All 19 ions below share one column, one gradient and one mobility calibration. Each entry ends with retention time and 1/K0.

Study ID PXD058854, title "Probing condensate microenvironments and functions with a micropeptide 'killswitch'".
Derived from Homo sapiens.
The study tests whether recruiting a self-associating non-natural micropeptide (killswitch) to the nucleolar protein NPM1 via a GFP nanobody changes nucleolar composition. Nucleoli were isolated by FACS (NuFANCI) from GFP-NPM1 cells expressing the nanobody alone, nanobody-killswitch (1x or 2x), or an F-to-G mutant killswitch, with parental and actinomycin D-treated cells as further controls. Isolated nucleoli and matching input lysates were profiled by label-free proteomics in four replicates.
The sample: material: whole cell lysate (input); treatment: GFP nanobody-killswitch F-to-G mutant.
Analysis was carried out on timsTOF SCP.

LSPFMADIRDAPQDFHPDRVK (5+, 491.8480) RT 38.9 min; 1/K0 = 0.782
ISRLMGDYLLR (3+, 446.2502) RT 37.0 min; 1/K0 = 0.779
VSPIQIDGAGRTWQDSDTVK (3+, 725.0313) RT 33.7 min; 1/K0 = 0.917
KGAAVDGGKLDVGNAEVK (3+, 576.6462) RT 19.9 min; 1/K0 = 0.889
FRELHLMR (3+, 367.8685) RT 23.4 min; 1/K0 = 0.718
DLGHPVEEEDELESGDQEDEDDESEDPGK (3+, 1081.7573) RT 27.0 min; 1/K0 = 1.019
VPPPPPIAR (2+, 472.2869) RT 22.8 min; 1/K0 = 0.793
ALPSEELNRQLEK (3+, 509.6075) RT 25.9 min; 1/K0 = 0.770
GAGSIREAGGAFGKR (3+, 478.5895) RT 15.7 min; 1/K0 = 0.798
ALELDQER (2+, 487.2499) RT 19.7 min; 1/K0 = 0.857
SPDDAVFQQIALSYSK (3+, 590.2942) RT 45.9 min; 1/K0 = 0.867
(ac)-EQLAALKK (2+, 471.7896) RT 23.1 min; 1/K0 = 0.829
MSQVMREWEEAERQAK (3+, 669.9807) RT 30.7 min; 1/K0 = 0.918
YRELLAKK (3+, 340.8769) RT 13.2 min; 1/K0 = 0.650
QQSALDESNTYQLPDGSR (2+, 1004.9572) RT 28.4 min; 1/K0 = 1.154
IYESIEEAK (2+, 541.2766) RT 19.9 min; 1/K0 = 0.858
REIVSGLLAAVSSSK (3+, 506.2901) RT 41.4 min; 1/K0 = 0.827
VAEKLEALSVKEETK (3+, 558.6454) RT 22.8 min; 1/K0 = 0.870
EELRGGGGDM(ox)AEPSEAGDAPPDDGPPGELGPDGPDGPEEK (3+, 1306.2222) RT 28.4 min; 1/K0 = 1.141